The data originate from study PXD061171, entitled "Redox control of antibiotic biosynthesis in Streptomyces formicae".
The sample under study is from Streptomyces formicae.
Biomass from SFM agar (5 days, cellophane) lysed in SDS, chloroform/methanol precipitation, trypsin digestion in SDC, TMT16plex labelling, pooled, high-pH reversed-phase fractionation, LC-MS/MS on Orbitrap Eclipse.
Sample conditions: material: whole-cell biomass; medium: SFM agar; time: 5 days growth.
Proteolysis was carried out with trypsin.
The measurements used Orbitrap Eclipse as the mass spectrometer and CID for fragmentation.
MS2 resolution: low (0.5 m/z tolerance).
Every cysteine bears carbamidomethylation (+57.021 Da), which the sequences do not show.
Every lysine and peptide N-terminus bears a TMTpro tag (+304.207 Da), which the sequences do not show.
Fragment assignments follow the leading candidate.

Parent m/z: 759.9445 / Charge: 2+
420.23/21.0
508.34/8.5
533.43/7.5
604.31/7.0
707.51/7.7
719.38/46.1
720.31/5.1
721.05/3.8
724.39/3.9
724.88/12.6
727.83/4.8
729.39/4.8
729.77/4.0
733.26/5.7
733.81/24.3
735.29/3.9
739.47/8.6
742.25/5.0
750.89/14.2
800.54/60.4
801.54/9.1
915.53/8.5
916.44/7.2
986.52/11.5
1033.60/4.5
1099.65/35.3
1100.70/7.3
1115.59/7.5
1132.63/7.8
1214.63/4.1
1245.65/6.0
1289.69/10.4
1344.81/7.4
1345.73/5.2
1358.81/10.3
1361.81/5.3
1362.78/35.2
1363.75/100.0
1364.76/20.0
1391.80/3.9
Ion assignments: 420.23 = b1, 533.43 = b2, 604.31 = b3, 719.38 = b4, 720.31 = b4 13C, 729.39 = y7, 750.89 = precursor-H2O(2+), 800.54 = y8, 801.54 = y8 13C, 915.53 = y9, 986.52 = y10, 1033.60 = b8, 1099.65 = y11, 1100.70 = y11 13C, 1115.59 = b9-NH3, 1132.63 = b9, 1245.65 = b10, 1344.81 = b11, 1345.73 = b11 13C
Leading candidate: DLADAGSVVLVR (confident, 99%)
Modifications: only the fixed ones | Elemental formula: C60[13C]7H116N16[15N]2O21 | Calculated monoisotopic mass: 1517.8738 Da | Precursor mass error: +0.4 ppm | Share of listed intensity explained: 49% | Backbone bonds with an ion: 9 of 11 | Protein: Putative integrin-like protein (KY5_0217c, A0A291Q161) | Residues: 399-410 | Protein's organism: Streptomyces formicae | Neutral mass: 1517.874 Da